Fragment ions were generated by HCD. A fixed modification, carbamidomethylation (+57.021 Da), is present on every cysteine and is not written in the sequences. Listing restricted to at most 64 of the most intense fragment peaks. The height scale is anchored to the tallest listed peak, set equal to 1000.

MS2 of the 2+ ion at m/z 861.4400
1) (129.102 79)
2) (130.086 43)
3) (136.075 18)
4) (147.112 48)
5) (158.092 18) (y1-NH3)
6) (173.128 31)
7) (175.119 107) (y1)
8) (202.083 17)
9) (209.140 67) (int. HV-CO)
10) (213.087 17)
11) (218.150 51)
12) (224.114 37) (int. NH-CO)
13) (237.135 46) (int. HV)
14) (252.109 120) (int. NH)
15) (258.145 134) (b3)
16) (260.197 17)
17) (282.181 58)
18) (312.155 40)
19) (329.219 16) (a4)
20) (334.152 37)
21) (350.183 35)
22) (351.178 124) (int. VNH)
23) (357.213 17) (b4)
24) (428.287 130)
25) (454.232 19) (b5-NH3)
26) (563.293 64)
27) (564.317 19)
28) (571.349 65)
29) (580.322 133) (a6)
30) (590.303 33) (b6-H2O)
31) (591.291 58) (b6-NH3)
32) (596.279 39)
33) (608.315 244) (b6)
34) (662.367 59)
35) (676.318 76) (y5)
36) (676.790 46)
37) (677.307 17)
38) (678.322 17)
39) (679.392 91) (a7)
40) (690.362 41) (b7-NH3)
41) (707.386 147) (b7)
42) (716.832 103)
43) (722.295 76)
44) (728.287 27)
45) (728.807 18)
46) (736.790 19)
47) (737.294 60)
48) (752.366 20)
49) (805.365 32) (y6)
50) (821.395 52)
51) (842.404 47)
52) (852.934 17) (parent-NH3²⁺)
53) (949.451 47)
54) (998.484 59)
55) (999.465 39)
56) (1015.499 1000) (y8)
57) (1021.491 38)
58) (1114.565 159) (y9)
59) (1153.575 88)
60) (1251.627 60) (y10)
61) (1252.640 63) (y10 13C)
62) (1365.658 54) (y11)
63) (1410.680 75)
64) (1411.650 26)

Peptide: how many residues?
Its length is 15 residues.

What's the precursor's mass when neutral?
1720.865 Da, i.e. (m/z − 1.00728) × 2.

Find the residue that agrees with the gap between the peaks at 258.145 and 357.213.
The spacing of 99.068 matches valine (V), whose residue mass is 99.068.

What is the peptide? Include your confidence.
SGLVNHVPLEQMQNR
Posterior probability: 0.99

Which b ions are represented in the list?
b3, b4, b6 and b7.